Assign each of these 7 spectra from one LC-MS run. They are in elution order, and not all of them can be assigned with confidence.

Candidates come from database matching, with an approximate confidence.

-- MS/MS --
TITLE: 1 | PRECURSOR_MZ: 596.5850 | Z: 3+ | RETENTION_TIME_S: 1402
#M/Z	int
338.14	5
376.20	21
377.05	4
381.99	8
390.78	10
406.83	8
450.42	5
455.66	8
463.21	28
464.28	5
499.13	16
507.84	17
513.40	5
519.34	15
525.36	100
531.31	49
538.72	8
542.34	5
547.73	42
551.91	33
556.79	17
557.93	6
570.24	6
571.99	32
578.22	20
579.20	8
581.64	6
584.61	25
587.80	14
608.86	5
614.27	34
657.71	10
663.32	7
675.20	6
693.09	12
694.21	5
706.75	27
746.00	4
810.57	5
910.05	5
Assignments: y1 376.20; y2 463.21; y3 578.22; y4 693.09; y5++ 390.78; y7++ 538.72; b9++ 663.32; b10++ 706.75; y4-H2O 675.20; b8-H3PO4++ 556.79; b10-H3PO4++ 657.71; b6-H3PO4++ or y6++ 455.66; b3-H3PO4 or b7-H3PO4++ 499.13; y8-H3PO4++ or b7++ 547.73; b4-H3PO4 or b9-H3PO4++ 614.27; y1 isotope 377.05; y2 isotope 464.28
Peptide call: [TMT6plex]-S[Phospho]LSDS[Phospho]ESDDSK[TMT6plex] 40% / [TMT6plex]-S[Phospho]LSDSES[Phospho]DDSK[TMT6plex] 20% / [TMT6plex]-S[Phospho]LS[Phospho]DSESDDSK[TMT6plex] 15% / [TMT6plex]-SLS[Phospho]DS[Phospho]ESDDSK[TMT6plex] 15%
The site of the modification is ambiguous.
From protein: Chromobox protein homolog 3 (Cbx3, P23198)

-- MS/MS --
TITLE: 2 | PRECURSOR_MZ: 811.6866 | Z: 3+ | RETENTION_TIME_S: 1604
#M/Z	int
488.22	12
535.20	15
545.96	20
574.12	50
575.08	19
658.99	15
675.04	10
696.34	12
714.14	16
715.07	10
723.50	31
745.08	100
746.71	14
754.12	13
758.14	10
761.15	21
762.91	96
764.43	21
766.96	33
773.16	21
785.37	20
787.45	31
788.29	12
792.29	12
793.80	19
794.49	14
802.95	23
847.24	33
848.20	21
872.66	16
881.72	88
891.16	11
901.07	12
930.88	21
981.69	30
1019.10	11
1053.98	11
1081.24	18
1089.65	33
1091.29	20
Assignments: y5 574.12; y8 847.24; y10 1091.29; y10++ 545.96; b3 535.20; b5 761.15; b11++ 793.80; b13++ 872.66; y13-H3PO4++ 723.50; b11-H3PO4++ 745.08; b14-H3PO4++ 881.72; b16-H3PO4++ 981.69; y7-NH3 or b12-H3PO4++ 773.16; y15++ or y16-H3PO4++ 901.07; y5 isotope 575.08; y8 isotope 848.20
Peptide call: [TMT6plex]-TGFPEEES[Phospho]REDGTDAEQAR 95%
Calculated monoisotopic mass: 2432.0332 Da
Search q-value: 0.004
From protein: Transport and Golgi organization protein 1 homolog (Mia3, Q8BI84)

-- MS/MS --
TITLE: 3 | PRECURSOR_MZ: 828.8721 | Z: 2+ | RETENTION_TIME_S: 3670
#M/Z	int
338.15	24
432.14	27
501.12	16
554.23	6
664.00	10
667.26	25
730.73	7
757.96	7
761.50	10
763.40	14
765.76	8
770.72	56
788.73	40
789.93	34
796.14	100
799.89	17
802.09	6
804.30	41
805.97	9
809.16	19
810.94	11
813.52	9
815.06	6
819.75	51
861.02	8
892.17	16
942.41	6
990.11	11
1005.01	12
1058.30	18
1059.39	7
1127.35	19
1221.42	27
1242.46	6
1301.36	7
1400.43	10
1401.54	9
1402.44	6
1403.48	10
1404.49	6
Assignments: y2 338.15; y4 554.23; y5 667.26; y6 796.14; y8 1058.30; b2 432.14; b5 861.02; b6 990.11; y9-H3PO4 1127.35; y10-H3PO4 1242.46; b3-H3PO4 501.12; b4-H3PO4 664.00; b5-H3PO4 763.40; b6-H3PO4 892.17; b9-H3PO4 1221.42; b9-H2O 1301.36; precursor-H2O++ 819.75; y8 isotope 1059.39
Peptide call: [TMT6plex]-SDS[Phospho]YVELSEYR 98%
Calculated monoisotopic mass: 1655.7283 Da
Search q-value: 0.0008
From protein: Nuclear cap-binding protein subunit 2 (Ncbp2, Q9CQ49)

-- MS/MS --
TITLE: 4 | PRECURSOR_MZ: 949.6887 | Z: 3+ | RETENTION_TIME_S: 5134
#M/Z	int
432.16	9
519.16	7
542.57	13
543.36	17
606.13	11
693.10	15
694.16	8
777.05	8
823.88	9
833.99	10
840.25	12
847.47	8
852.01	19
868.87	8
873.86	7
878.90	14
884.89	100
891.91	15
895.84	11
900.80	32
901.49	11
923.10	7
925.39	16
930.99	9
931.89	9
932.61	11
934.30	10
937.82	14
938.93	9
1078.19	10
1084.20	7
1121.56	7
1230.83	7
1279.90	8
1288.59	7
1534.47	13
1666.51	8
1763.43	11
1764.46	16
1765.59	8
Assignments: y3 432.16; y4 519.16; y5 606.13; y6 693.10; y7 840.25; y9 1084.20; y9++ 542.57; b13 1763.43; b14++ 930.99; b16++ 1078.19; b17++ 1121.56; y6 isotope 694.16
Peptide call: [TMT6plex]-GVDFES[Phospho]DEDDDDDPFM[Oxidation]SSSC[Carbamidomethyl]PR 90%
Calculated monoisotopic mass: 2846.0411 Da
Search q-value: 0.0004
From protein: Double-strand break repair protein MRE11 (Mre11, Q61216)

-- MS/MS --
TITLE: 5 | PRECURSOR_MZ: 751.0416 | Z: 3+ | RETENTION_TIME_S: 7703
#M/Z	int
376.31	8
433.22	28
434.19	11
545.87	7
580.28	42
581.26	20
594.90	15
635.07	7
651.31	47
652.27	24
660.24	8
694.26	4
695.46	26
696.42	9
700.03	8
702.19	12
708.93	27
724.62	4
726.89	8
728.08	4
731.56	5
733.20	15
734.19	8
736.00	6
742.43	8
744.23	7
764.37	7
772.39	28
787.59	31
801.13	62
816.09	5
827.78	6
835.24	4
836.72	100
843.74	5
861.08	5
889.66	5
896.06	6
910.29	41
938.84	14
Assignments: y1 376.31; y2 433.22; y3 580.28; y4 651.31; y5 764.37; b7++ 594.90; b9++ 708.93; b10++ 744.23; b11++ 801.13; b12++ 836.72; b13++ 910.29; b14++ 938.84; b7-H3PO4++ 545.87; b10-H3PO4++ 695.46; b12-H3PO4++ 787.59; b13-H3PO4++ 861.08; b14-H3PO4++ 889.66; y2 isotope 434.19; y3 isotope 581.26; y4 isotope 652.27
Peptide call: [TMT6plex]-RFES[Phospho]EDDIDALAFGK[TMT6plex] 99%
Calculated monoisotopic mass: 2250.0975 Da
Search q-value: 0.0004
From protein: Stabilin-2 (Stab2, Q8R4U0)

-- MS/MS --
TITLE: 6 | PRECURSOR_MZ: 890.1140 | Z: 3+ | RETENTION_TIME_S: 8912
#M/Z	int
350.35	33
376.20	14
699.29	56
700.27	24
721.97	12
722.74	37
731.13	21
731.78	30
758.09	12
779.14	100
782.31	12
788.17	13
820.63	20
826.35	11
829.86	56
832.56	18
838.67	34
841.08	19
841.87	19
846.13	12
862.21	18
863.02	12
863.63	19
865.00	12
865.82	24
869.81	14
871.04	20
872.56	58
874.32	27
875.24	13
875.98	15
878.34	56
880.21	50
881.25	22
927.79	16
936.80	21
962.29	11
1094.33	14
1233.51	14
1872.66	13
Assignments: y1 376.20; y4 699.29; y4++ 350.35; y5 880.21; y7 1094.33; y13++ 878.34; b10++ 731.78; b11++ 788.17; b12++ 838.67; y5-H3PO4 782.31; b10-H2O++ 722.74; b11-H2O++ 779.14; b14-H3PO4++ 936.80; b12-H2O++ or y13-H3PO4++ 829.86; y4 isotope 700.27; y5 isotope 881.25
Peptide call: [TMT6plex]-YFDEEFTAQTITIT[Phospho]PPEK[TMT6plex] 90%
Calculated monoisotopic mass: 2667.3127 Da
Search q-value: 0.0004
From protein: RAC-gamma serine/threonine-protein kinase (Akt3, Q9WUA6)

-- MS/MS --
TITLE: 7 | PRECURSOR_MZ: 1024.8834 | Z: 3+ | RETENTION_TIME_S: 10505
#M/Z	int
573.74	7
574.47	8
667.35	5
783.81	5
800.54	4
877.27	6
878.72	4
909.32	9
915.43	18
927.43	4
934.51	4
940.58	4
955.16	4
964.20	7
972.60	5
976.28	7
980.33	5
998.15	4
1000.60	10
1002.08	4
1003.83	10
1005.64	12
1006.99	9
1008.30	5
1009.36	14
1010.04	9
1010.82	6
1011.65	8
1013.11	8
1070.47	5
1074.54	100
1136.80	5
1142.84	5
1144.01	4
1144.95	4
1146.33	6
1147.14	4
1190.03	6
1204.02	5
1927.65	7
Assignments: y4 667.35; y6 877.27; y9 1146.33; y9++ 573.74; b8 980.33; y17-H3PO4++ 998.15; b16-H3PO4++ 915.43; b17-H2O++ or b17-NH3++ 1003.83
Peptide call: [TMT6plex]-GIPLPTGDTS[Phospho]PEPELLPGDPLPPPK[TMT6plex] 55% / other 45%

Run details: The analysed material came from Mus musculus. Proteins were proteolysed with trypsin. Peptide fragmentation: CID. The fragment scans are low resolution (about ±0.5 m/z).